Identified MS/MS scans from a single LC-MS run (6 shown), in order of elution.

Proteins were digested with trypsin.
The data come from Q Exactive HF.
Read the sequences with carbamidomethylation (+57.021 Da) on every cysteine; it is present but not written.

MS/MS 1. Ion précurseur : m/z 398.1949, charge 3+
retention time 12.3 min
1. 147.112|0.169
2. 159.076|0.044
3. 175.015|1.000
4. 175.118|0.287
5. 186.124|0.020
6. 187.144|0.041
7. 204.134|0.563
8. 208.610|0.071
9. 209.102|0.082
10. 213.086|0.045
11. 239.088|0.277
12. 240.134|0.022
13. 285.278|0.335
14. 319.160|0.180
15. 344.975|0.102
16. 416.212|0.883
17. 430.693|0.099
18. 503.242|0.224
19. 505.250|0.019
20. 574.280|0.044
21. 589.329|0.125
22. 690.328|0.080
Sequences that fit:
- NPHGVNASPDGK (0.99)
Modifications: none
Calculated monoisotopic mass: 1191.5632 Da
Mass error: -0.3 ppm
Order taken from the database: N1-V5
Matched peaks: 147.112 -> y1, 159.076 -> internal AS, 186.124 -> y2-H2O, 204.134 -> y2, 208.610 -> y4++, 213.086 -> internal PD, 319.160 -> y3, 416.212 -> y4, 503.242 -> y5, 505.250 -> b5, 574.280 -> y6, 690.328 -> b7

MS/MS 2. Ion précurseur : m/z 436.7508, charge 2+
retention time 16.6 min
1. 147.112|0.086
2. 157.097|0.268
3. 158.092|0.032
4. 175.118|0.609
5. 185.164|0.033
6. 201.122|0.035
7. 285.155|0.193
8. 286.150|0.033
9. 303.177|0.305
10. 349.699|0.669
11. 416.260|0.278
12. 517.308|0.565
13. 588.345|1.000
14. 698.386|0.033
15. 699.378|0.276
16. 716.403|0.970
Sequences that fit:
- GVQATLQR (0.99)
Modifications: none
Calculated monoisotopic mass: 871.4876 Da
Mass error: -0.6 ppm
Order taken from the database: G1-V2
Matched peaks: 157.097 -> b2, 158.092 -> y1-NH3, 175.118 -> y1, 285.155 -> b3, 286.150 -> y2-NH3, 303.177 -> y2, 349.699 -> y6-H2O++, 416.260 -> y3, 517.308 -> y4, 588.345 -> y5, 698.386 -> b7, 699.378 -> y6-NH3, 716.403 -> y6

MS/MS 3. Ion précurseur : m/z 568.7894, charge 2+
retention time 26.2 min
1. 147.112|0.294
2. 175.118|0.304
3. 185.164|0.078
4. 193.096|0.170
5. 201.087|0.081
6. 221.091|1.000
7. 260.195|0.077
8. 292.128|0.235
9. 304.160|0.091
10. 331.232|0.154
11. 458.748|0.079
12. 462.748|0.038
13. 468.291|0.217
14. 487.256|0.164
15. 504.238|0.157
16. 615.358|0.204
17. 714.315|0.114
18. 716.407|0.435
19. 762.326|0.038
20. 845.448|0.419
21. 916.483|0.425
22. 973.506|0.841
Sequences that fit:
- YGAETFHALK (0.99)
Modifications: none
Calculated monoisotopic mass: 1135.5662 Da
Mass error: -1.7 ppm
Order taken from the database: none
Matched peaks: 147.112 -> y1, 193.096 -> a2, 201.087 -> internal AE, 221.091 -> b2, 260.195 -> y2, 292.128 -> b3, 331.232 -> y3, 458.748 -> y8++, 468.291 -> y4, 487.256 -> y9++, 615.358 -> y5, 716.407 -> y6, 845.448 -> y7, 916.483 -> y8, 973.506 -> y9

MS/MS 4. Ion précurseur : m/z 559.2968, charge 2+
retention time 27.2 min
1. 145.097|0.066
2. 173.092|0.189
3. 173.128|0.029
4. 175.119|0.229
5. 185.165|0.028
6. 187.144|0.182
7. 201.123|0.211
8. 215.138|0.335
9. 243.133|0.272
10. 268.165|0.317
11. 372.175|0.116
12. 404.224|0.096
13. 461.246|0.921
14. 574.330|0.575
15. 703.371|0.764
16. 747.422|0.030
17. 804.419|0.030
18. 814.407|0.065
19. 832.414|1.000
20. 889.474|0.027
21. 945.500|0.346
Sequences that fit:
- ATLEELGSAAR (0.99)
Modifications: none
Calculated monoisotopic mass: 1116.5775 Da
Mass error: +1.4 ppm
Order taken from the database: A1-T2, S8-A10
Matched peaks: 145.097 -> a2, 173.092 -> b2, 175.119 -> y1, 187.144 -> internal TL-CO, 215.138 -> internal TL, 243.133 -> internal LE, 268.165 -> b3-H2O, 372.175 -> internal LEE, 404.224 -> y4, 461.246 -> y5, 574.330 -> y6, 703.371 -> y7, 814.407 -> y8-H2O, 832.414 -> y8, 945.500 -> y9

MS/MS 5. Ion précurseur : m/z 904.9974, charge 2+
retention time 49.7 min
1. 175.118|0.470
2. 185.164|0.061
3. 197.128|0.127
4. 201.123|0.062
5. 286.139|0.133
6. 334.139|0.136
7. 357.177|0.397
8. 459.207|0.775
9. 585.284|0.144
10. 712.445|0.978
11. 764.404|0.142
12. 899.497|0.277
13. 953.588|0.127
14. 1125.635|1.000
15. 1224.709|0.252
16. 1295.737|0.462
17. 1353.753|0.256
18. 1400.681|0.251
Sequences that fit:
- GDLAVEVGDAAVPALQKR (0.90)
Modifications: none
Calculated monoisotopic mass: 1807.9792 Da
Mass error: +0.6 ppm
Order taken from the database: G1-L3, G8-D9, A10-V12, P13-K17
Matched peaks: 175.118 -> y1, 197.128 -> internal VP, 286.139 -> b3, 357.177 -> b4, 585.284 -> b6, 712.445 -> y6, 953.588 -> y9, 1125.635 -> y11, 1224.709 -> y12, 1353.753 -> y13

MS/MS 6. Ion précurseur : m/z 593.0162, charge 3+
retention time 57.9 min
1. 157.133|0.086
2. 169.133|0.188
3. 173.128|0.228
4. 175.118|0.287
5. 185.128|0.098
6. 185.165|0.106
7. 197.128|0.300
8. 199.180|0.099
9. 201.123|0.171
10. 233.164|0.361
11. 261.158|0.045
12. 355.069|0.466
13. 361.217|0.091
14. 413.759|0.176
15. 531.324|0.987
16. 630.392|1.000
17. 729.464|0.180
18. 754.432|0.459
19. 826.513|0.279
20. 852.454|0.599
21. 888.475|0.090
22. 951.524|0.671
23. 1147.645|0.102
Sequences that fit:
- VGLPVRDDVPVVGIVSR (0.99)
Modifications: none
Calculated monoisotopic mass: 1776.0258 Da
Mass error: +0.6 ppm
Order taken from the database: V1-L3, P4-D8, G13-I14, V15-S16
Matched peaks: 169.133 -> internal PV-CO, 175.118 -> y1, 197.128 -> internal PV, 361.217 -> y3, 413.759 -> y8++, 531.324 -> y5, 630.392 -> y6, 729.464 -> y7, 754.432 -> y14++, 826.513 -> y8, 852.454 -> b8, 951.524 -> b9, 1147.645 -> b11